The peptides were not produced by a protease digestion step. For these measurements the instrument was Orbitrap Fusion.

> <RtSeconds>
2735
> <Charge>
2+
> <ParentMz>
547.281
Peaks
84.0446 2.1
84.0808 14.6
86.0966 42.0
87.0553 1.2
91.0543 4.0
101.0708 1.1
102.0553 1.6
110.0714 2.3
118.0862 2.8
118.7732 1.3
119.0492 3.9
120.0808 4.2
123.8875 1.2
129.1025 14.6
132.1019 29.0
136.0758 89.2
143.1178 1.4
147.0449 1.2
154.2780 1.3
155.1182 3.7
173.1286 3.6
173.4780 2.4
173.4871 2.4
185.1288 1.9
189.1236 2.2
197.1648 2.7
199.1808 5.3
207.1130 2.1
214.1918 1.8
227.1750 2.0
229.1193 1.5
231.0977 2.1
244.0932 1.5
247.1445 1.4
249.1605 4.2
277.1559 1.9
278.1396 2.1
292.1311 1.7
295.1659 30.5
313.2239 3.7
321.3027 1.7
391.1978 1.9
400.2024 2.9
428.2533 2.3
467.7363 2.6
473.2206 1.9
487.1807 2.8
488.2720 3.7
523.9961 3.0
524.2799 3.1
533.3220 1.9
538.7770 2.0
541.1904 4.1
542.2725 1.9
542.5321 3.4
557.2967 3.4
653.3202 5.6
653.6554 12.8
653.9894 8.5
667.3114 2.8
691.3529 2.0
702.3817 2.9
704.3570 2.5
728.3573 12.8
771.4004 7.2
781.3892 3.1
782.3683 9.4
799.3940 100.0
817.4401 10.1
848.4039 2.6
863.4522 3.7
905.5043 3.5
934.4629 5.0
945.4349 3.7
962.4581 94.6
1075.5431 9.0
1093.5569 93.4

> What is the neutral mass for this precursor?
1092.547 Da, i.e. (m/z − 1.00728) × 2.

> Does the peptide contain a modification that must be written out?
The answer is no.

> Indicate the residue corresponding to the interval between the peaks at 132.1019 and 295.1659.
The difference is 163.0640, which corresponds to tyrosine (Y), residue mass 163.0633.

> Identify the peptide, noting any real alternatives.
KIADENGAYL - 0.99

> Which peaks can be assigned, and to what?
E-H2O immonium = 84.0446, K-NH3 immonium = 84.0808, L/I immonium = 86.0966, N immonium = 87.0553, E immonium = 102.0553, y1 = 132.1019, Y immonium = 136.0758, int. IA = 185.1288, a2 = 214.1918, int. EN = 244.0932, y2-H2O = 277.1559, int. GAY = 292.1311, y2 = 295.1659, b3 = 313.2239, b8-H2O++ = 391.1978, b8++ = 400.2024, b4 = 428.2533, b9-NH3++ = 473.2206, b5 = 557.2967, b6-H2O = 653.3202, b7 = 728.3573, a8 = 771.4004, b8-H2O = 781.3892, b8-NH3 = 782.3683, b8 = 799.3940, a9 = 934.4629, b9-NH3 = 945.4349, b9 = 962.4581, p = 1093.5569